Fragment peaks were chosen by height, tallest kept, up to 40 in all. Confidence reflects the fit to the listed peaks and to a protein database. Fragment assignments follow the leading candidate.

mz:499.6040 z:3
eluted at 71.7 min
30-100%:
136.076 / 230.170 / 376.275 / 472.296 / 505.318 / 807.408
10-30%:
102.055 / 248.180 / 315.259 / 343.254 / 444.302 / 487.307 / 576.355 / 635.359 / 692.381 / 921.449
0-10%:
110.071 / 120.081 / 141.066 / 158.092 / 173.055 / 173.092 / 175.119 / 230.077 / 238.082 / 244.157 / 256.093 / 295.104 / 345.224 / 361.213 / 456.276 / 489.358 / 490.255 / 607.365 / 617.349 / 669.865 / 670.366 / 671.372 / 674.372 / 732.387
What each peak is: {"376.275": "y1", "472.296": "b2", "230.170": "intact tag", "136.076": "imm Y", "505.318": "y2", "807.408": "b5", "343.254": "b1", "635.359": "b3", "102.055": "imm E", "692.381": "b4", "487.307": "y2-H2O", "576.355": "y3", "315.259": "a1", "921.449": "b6", "444.302": "a2", "607.365": "a3", "173.055": "internal GD", "617.349": "b3-H2O", "230.077": "internal DN", "244.157": "y2-H2O++", "674.372": "b4-H2O"}
Plausible peptides:
1) [TMT6plex]-LEYGDNAEK[TMT6plex]	0.99
Modifications: a TMT 6/10/11-plex tag on the N-terminus and a TMT 6/10/11-plex tag on K9 | Chemical formula: C60[13C]8H107N13[15N]2O22 | Organism: Mus musculus | Stretches of unproven order: none

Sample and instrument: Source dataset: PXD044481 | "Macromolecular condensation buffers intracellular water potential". Sampled organism(s): Mus musculus. Primary mouse lung fibroblasts were adapted for two weeks to different temperatures and medium osmolarities to study proteome and phosphoproteome adaptation to changes in water potential. Ten samples (five conditions in duplicate) were TMT-labelled, pooled and fractionated. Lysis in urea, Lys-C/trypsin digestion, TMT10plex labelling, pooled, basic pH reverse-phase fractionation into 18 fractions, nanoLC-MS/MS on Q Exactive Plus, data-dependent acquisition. Recorded for this sample: material: primary lung fibroblasts; tmt channels: control, hypoosmotic, hyperosmotic, low temperature, high temperature (duplicates) mixed in one run. The enzyme used for digestion was trypsin. MS2 fragmentation method: HCD.